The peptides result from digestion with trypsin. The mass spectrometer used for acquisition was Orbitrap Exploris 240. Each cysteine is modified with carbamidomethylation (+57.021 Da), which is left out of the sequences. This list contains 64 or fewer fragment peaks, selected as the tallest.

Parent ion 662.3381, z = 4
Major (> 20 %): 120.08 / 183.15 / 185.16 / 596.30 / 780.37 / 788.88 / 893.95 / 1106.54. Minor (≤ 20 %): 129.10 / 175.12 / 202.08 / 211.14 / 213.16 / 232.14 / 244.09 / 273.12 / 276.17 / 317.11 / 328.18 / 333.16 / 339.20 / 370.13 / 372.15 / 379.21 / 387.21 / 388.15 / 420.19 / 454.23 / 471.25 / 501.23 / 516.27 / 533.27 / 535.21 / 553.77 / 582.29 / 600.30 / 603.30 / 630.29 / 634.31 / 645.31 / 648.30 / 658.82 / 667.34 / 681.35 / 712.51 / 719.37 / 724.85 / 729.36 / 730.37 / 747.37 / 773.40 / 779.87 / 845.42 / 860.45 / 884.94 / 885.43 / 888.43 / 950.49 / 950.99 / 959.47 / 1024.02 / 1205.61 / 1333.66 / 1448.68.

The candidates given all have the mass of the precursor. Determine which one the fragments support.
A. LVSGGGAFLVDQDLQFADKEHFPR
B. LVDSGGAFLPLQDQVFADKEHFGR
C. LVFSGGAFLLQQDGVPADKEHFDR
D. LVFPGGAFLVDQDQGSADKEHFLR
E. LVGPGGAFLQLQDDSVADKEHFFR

B.

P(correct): 99%
Marked peaks:
* 893.95 = y15++
* 185.16 = a2
* 120.08 = immonium F
* 1106.54 = y9
* 788.88 = y13++
* 183.15 = LP-CO internal
* 596.30 = y15+++
* 780.37 = y13-NH3++
* 845.42 = y14++
* 747.37 = b8
* 959.47 = y8
* 213.16 = b2
* 516.27 = y4
* 600.30 = b7
* 773.40 = y6
* 950.99 = y16++ isotope
* 724.85 = y12++
* 211.14 = LP internal
* 888.43 = y7
* 1205.61 = y10
* 339.20 = PLQ internal
* 885.43 = y15-NH3++
* 582.29 = b7-H2O
* 553.77 = y9++
* 454.23 = b5-H2O
* 645.31 = y5
* 950.49 = y16++
* 667.34 = y11++
* 1448.68 = y12
* 244.09 = QD internal
* 779.87 = y13-H2O++
* 658.82 = y11-NH3++
* 1024.02 = y17++
* 379.21 = y3
* 1333.66 = y11
* 273.12 = SGGA internal
* 232.14 = y2
* 860.45 = b9
* 729.36 = b8-H2O
* 317.11 = DSGG internal
* 603.30 = y10++
* 328.18 = b3
* 372.15 = QDQ internal
* 175.12 = y1
* 387.21 = y6++
* 333.16 = GGAF internal
* 202.08 = SGG internal
* 884.94 = y15-H2O++
* 719.37 = a8